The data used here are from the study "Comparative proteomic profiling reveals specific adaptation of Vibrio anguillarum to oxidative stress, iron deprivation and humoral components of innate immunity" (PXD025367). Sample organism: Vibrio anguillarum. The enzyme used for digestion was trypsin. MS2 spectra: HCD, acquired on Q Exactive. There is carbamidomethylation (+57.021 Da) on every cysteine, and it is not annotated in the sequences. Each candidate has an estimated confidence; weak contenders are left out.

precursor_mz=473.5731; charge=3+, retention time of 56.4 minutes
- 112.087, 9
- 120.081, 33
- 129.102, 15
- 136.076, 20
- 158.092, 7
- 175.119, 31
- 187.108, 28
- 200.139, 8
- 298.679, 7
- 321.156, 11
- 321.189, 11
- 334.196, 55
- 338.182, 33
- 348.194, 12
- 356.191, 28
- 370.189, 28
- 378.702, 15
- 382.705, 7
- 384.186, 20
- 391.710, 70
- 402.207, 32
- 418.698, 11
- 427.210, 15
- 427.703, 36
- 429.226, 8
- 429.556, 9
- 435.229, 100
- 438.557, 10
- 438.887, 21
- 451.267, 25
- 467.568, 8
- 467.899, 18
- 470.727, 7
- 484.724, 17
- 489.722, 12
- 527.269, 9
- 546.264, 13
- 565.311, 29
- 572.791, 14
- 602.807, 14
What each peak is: 175.119: y1+, 338.182: y2+, 451.267: y3+, 565.311: y4+, 489.722: y7++, 546.264: y8++, 602.807: y9++, 402.207: y9+++, 435.229: y10+++, 158.092: y1-NH3+, 321.156: y2-NH3+, 187.108: a2+, 467.568: parent-H2O+++, 467.899: parent-NH3+++, 112.087: imm. R-NH3, 120.081: imm. F, 136.076: imm. Y
Call: DVLLFIDNIYR plus a calcium ion in place of two protons (+37.947 Da), site not determined
Conf.: 0.90
Not ruled out: none
Protein: ATP synthase subunit beta (atpD, A0A191W7F8)
Precursor neutral mass: 1417.697 Da